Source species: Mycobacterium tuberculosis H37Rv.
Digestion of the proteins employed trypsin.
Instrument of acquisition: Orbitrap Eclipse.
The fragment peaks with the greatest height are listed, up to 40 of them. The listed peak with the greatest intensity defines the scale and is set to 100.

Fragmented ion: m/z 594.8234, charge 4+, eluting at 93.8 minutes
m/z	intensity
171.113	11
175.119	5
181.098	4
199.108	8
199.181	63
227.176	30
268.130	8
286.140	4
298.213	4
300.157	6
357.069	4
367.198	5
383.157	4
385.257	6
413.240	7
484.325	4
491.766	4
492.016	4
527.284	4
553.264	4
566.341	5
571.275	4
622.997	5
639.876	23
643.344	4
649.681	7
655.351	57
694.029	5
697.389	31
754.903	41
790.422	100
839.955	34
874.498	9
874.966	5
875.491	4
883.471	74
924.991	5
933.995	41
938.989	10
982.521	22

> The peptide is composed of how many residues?
Peptide length = 22 residues.

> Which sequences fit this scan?
LLADPTSVADDFTRPGHVVPLR (prob. 0.99)

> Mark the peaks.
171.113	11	internal VA
175.119	5	y_1
181.098	4	internal PT-H2O
199.108	8	internal PT
199.181	63	a_2
227.176	30	b_2
268.130	8	internal PTS-H2O
286.140	4	internal PTS
298.213	4	b_3
300.157	6	internal LAD
357.069	4	unassigned
367.198	5	unassigned
383.157	4	unassigned
385.257	6	y_3
413.240	7	b_4
484.325	4	y_4
491.766	4	unassigned
492.016	4	unassigned
527.284	4	y_14^3
553.264	4	unassigned
566.341	5	y_10^2
571.275	4	internal PTSVAD
622.997	5	y_17^3
639.876	23	y_11^2
643.344	4	unassigned
649.681	7	unassigned
655.351	57	y_18^3
694.029	5	unassigned
697.389	31	y_12^2
754.903	41	y_13^2
790.422	100	y_14^2
839.955	34	y_15^2
874.498	9	unassigned
874.966	5	y_16-NH3^2
875.491	4	unassigned
883.471	74	y_16^2
924.991	5	y_17-H2O^2
933.995	41	y_17^2
938.989	10	unassigned
982.521	22	y_18^2

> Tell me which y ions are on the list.
y1, y3, y4, y10, y11, y12, y13, y14, y15, y16, y17 and y18.